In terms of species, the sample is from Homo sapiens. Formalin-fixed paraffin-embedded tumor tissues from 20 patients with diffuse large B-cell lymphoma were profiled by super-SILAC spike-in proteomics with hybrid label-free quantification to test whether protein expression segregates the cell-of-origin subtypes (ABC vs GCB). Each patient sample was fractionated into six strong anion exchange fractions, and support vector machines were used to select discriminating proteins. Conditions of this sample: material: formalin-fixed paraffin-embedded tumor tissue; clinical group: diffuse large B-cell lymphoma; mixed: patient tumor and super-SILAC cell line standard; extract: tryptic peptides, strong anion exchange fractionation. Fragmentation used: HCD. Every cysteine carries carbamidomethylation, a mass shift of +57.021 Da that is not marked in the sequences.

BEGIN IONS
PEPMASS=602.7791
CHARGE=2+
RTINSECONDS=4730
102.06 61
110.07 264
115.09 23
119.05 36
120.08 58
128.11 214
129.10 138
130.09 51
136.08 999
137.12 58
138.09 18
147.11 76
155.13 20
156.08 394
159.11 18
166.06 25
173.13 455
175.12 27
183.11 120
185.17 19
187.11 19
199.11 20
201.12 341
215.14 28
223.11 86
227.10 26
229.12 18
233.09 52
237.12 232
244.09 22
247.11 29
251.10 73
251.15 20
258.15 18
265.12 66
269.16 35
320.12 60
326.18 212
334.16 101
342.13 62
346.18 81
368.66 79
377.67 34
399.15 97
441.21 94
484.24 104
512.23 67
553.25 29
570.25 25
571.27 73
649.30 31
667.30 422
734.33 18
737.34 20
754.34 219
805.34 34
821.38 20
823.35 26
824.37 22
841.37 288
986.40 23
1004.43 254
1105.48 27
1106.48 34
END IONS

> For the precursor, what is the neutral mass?
1203.544 Da, found by subtracting 1.00728 from the m/z and multiplying the difference by 2.

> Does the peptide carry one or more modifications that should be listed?
Negative.

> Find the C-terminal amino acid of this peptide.
Histidine [H].

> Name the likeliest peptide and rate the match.
VTYSSPEDGIH
Certainty: 99%

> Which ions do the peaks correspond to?
156.08 (y1); 269.16 (y2); 326.18 (y3); 441.21 (y4); 570.25 (y5); 667.30 (y6); 334.16 (y6^2); 754.34 (y7); 377.67 (y7^2); 841.37 (y8); 1004.43 (y9); 1105.48 (y10); 201.12 (b2); 251.15 (y2-H2O); 649.30 (y6-H2O); 368.66 (y7-H2O^2); 823.35 (y8-H2O); 183.11 (b2-H2O); 346.18 (b3-H2O); 173.13 (a2); 199.11 (internal PE-CO); 223.11 (internal YS-CO); 227.10 (internal PE); 233.09 (internal YS-H2O); 237.12 (internal TY-CO); 247.11 (internal TY-H2O); 251.10 (internal YS); 265.12 (internal TY); 342.13 (internal PED); 399.15 (internal PEDG); 512.23 (internal PEDGI); 102.06 (Imm-E); 110.07 (Imm-H); 136.08 (Imm-Y); 1106.48 (y10 13C)

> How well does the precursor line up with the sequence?
We calculate m/z 602.7777, so the error is +2.4 ppm.